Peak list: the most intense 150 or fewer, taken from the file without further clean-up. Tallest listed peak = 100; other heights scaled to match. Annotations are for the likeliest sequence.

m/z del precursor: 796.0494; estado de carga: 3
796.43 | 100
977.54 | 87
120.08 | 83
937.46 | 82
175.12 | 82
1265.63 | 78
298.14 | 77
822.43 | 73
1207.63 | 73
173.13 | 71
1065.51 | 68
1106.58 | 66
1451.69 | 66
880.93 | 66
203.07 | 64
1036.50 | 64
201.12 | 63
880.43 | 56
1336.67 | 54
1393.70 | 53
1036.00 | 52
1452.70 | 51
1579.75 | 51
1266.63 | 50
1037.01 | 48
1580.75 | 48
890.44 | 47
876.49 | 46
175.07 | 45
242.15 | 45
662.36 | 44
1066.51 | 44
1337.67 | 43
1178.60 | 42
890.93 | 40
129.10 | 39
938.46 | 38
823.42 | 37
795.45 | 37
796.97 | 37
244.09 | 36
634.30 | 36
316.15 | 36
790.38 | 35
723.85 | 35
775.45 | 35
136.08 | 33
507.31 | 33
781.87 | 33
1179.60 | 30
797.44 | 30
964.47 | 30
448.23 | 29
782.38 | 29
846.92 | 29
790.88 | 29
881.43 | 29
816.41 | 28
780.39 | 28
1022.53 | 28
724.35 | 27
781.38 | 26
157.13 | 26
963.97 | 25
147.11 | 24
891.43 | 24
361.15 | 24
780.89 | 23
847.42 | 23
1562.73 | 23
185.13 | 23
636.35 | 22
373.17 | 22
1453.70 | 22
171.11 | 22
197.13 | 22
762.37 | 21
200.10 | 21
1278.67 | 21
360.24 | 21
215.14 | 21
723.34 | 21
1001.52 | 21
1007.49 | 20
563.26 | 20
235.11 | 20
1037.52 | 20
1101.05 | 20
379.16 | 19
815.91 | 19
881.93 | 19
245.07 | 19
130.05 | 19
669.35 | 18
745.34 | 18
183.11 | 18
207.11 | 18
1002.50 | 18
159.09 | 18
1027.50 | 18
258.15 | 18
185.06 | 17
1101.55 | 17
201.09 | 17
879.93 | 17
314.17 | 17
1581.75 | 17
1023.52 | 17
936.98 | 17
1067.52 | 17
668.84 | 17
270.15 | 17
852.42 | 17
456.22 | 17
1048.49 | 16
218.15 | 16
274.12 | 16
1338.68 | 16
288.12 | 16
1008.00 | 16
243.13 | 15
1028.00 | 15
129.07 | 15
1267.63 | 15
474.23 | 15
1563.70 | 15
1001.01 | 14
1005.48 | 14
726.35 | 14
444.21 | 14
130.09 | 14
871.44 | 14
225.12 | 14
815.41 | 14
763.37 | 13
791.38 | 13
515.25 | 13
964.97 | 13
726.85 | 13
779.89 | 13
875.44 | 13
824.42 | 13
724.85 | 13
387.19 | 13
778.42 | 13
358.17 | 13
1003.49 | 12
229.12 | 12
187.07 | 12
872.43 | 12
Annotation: 120.08 [immonium F], 937.46 [y7], 175.12 [y1], 1265.63 [y10], 298.14 [b3-18], 822.43 [y6], 173.13 [int. SL-28], 1065.51 [y8], 1451.69 [y12], 203.07 [b2], 1036.50 [y18^2+ M+1], 201.12 [int. SL], 1336.67 [y11], 1036.00 [y18^2+], 1452.70 [y12 M+1], 1579.75 [y13], 1266.63 [y10 M+1], 1037.01 [y18^2+ M+2], 1580.75 [y13 M+1], 890.44 [y15^2+], 175.07 [a2], 242.15 [int. IQ], 1066.51 [y8 M+1], 1337.67 [y11 M+1], 1178.60 [y9], 938.46 [y7 M+1], 823.42 [y6 M+1], 244.09 [int. QD], 316.15 [b3], 790.38 [y13^2+], 507.31 [y4], 781.87 [y13-17^2+], 1179.60 [y9 M+1], 964.47 [y16^2+ M+1], 782.38 [y13-17^2+ M+1], 846.92 [y14^2+], 790.88 [y13^2+ M+1], 781.38 [y13-18^2+], 963.97 [y16^2+], 847.42 [y14^2+ M+1], 1562.73 [y13-17], 636.35 [y5], 373.17 [b4], 1453.70 [y12 M+2], 171.11 [int. LG], 1007.49 [y17^2+], 235.11 [int. SF], 1037.52 [y18^2+ M+3], 379.16 [int. GSFS], 183.11 [int. SL-18], 207.11 [int. SF-28], 159.09 [immonium W], 258.15 [int. SLG], 185.06 [b2-18], 1581.75 [y13 M+2], 1067.52 [y8 M+2], 668.84 [y11^2+], 1048.49 [y8-17], 1008.00 [y17^2+ M+1], 1267.63 [y10 M+2], 726.35 [y12^2+], 444.21 [int. SIQD], 791.38 [y13^2+ M+2], 964.97 [y16^2+ M+2], 726.85 [y12^2+ M+1], 387.19 [int. DASL], 187.07 [int. DA]
Proposed peptide: DSLGSFSIQDASLQDWEFGKR
Conf.: 99%
Precursor mass error: +1.1 ppm | Share of listed intensity explained: 54% | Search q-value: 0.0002 | Neutral mass: 2385.126 Da | Residues whose order the peaks leave open: D1-S2, F18-K20

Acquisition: Sample details: strain: H9c2. Digested with trypsin. Ions fragmented via HCD.